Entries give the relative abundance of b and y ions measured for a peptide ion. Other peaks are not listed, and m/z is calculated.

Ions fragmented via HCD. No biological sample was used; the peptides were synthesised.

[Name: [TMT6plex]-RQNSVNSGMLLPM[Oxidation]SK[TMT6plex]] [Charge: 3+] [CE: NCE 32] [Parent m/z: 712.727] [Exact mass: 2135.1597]
mass;RA;ion
354.202;479;y_4(2+)
358.206;14;b_4(2+)
376.276;55;y_1
410.744;41;y_5(2+)
463.308;150;y_2
464.762;41;b_6(2+)
508.278;27;b_7(2+)
536.788;233;b_8(2+)
602.309;753;b_9(2+)
610.343;68;y_3
658.851;999;b_10(2+)
707.396;630;y_4
715.393;588;b_11(2+)
814.473;14;b_5
820.480;68;y_5
928.516;14;b_6
933.564;14;y_6
1072.570;41;b_8
1203.610;96;b_9
1316.694;96;b_10
1429.778;123;b_11
//

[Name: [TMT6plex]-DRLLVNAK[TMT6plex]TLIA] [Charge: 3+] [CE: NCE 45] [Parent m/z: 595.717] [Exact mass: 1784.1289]
mass;RA;ion
203.139;431;y_2
251.153;999;b_2(2+)
307.695;176;b_3(2+)
345.197;392;b_1
364.237;450;b_4(2+)
413.771;255;b_5(2+)
470.793;823;b_6(2+)
501.298;215;b_2
506.311;372;b_7(2+)
614.382;196;b_3
684.940;549;b_8(2+)
720.977;98;y_11(2+)
727.466;470;b_4
735.464;353;b_9(2+)
774.529;118;y_5
792.006;137;b_10(2+)
826.535;196;b_5
845.566;137;y_6
940.578;294;b_6
959.609;98;y_7
1011.615;392;b_7
//

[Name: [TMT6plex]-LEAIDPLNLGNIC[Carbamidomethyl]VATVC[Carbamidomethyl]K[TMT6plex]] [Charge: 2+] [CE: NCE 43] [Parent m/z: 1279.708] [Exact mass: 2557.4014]
mass;RA;ion
343.254;390;b_1
376.276;210;y_1
472.297;929;b_2
536.306;380;y_2
543.334;779;b_3
635.375;150;y_3
656.418;260;b_4
736.422;140;y_4
771.445;999;b_5
807.460;150;y_5
868.498;50;b_6
906.528;50;y_6
981.582;60;b_7
1066.559;70;y_7
1095.625;70;b_8
1179.643;20;y_8
1208.709;20;b_9
1350.707;30;y_10
//

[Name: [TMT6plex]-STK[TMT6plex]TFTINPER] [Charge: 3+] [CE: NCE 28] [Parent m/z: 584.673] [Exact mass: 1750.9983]
mass;RA;ion
175.119;999;y_1
317.202;50;b_1
388.258;120;b_3(2+)
401.214;90;y_3
438.781;100;b_4(2+)
512.316;180;b_5(2+)
515.257;50;y_4
562.839;320;b_6(2+)
619.381;220;b_7(2+)
667.885;50;y_9(2+)
676.403;629;b_8(2+)
718.409;40;y_10(2+)
729.389;60;y_6
789.451;390;b_10(2+)
//

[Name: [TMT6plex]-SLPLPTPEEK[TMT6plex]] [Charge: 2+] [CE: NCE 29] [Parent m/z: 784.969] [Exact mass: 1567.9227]
mass;RA;ion
317.202;230;b_1
376.276;150;y_1
430.286;999;b_2
465.261;70;y_6(2+)
505.318;130;y_2
527.339;60;b_3
570.329;80;y_8(2+)
626.871;120;y_9(2+)
640.423;589;b_4
731.414;330;y_4
832.461;30;y_5
838.524;170;b_6
929.514;729;y_6
1042.598;30;y_7
1064.619;60;b_8
1139.651;969;y_8
1193.661;80;b_9
1252.735;50;y_9
//

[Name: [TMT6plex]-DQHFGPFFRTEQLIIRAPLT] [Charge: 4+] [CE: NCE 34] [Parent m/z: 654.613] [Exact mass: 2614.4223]
mass;RA;ion
120.066;50;y_1
305.661;559;b_3(2+)
330.202;40;y_3
345.197;340;b_1
379.195;160;b_4(2+)
407.706;220;b_5(2+)
473.256;549;b_2
557.341;20;y_5
573.953;50;b_12(3+)
610.315;539;b_3
611.648;50;b_13(3+)
670.425;140;y_6
739.071;40;b_16(3+)
757.383;30;b_4
779.459;60;y_13(2+)
783.509;80;y_7
796.396;50;b_11(2+)
814.405;60;b_5
832.795;40;b_19(3+)
852.993;70;y_14(2+)
860.426;60;b_12(2+)
896.593;40;y_8
901.520;440;y_15(2+)
916.968;30;b_13(2+)
930.031;999;y_16(2+)
1003.565;330;y_17(2+)
1024.651;40;y_9
//

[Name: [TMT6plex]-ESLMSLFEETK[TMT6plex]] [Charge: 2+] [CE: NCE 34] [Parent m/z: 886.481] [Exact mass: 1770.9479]
mass;RA;ion
359.213;999;b_1
376.276;789;y_1
446.245;619;b_2
477.323;949;y_2
559.329;859;b_3
606.366;619;y_3
690.369;839;b_4
735.409;460;y_4
777.401;619;b_5
882.477;739;y_5
890.485;529;b_6
995.561;260;y_6
1037.554;250;b_7
1082.593;440;y_7
1166.596;230;b_8
1213.634;270;y_8
1295.639;190;b_9
1326.718;80;y_9
1396.687;50;b_10
1413.750;140;y_10
//

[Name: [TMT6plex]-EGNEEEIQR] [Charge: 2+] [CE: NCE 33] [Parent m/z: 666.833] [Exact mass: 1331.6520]
mass;RA;ion
175.119;689;y_1
303.178;90;y_2
359.213;380;b_1
416.262;400;y_3
530.277;90;b_3
545.304;310;y_4
659.320;430;b_4
674.347;260;y_5
788.362;420;b_5
917.405;999;b_6
974.454;330;y_8
1030.489;410;b_7
1158.548;300;b_8
//

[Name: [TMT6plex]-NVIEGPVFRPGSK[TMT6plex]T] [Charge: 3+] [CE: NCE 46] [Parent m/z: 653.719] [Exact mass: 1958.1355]
mass;RA;ion
344.213;999;b_1
359.718;30;y_5(2+)
443.282;859;b_2
477.323;60;y_2
556.366;370;b_3
564.355;60;y_3
609.364;10;y_9(2+)
621.377;160;y_4
637.875;80;y_10(2+)
685.408;240;b_4
702.396;20;y_11(2+)
718.430;430;y_5
742.430;410;b_5
758.938;20;y_12(2+)
808.472;20;y_13(2+)
839.482;30;b_6
938.551;50;b_7
1085.619;20;b_8
1217.720;20;y_9
1274.742;30;y_10
1403.784;20;y_11
1516.869;10;y_12
//

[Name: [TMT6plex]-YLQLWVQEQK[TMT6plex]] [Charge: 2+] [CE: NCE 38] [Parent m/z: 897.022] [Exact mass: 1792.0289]
mass;RA;ion
376.276;440;y_1
393.234;919;b_1
504.334;400;y_2
506.318;559;b_2
633.377;310;y_3
634.376;999;b_3
747.460;559;b_4
761.435;360;y_4
860.504;280;y_5
933.540;270;b_5
1032.608;140;b_6
1046.583;240;y_6
1159.667;120;y_7
1160.667;110;b_7
1287.726;60;y_8
1289.709;40;b_8
1400.810;50;y_9
1417.768;10;b_9
//